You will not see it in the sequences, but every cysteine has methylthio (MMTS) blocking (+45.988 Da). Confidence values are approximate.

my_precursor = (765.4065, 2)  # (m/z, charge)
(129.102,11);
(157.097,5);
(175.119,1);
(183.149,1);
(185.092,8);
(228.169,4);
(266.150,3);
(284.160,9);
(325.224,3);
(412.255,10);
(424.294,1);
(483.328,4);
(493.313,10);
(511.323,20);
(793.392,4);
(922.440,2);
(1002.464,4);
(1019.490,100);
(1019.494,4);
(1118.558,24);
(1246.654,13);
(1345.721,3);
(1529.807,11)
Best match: SPVKVPETQFQNR
Match probability: 99%
Elemental formula: C67H108N20O21 | Calculated monoisotopic mass: 1528.7998 Da | Precursor error: -0.9 ppm | Intensity explained: 93% | Bonds covered: 7 of 12 | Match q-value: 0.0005 | Observed mass: 1528.798 Da | Specificity: one end was not made by the enzyme
Peak assignments: y8 1019.490; y9 1118.558; b5 511.323; y10 1246.654; p 1529.807; b4 412.255; b5-H2O 493.313; b3 284.160; b2 185.092; a2 157.097; y6 793.392; int. VK 228.169; y8-NH3 1002.464; a5 483.328; y11 1345.721; b3-H2O 266.150; int. PVK 325.224; y7 922.440; int. PVKV 424.294; y1 175.119

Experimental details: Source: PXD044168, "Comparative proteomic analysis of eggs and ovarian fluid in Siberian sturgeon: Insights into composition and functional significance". Sample origin: Acipenser baerii. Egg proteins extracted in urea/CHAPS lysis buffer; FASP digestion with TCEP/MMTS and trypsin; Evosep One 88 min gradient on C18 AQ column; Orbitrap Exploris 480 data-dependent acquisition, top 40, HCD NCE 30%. Digestion enzyme: trypsin. Source instrument: Orbitrap Exploris 480.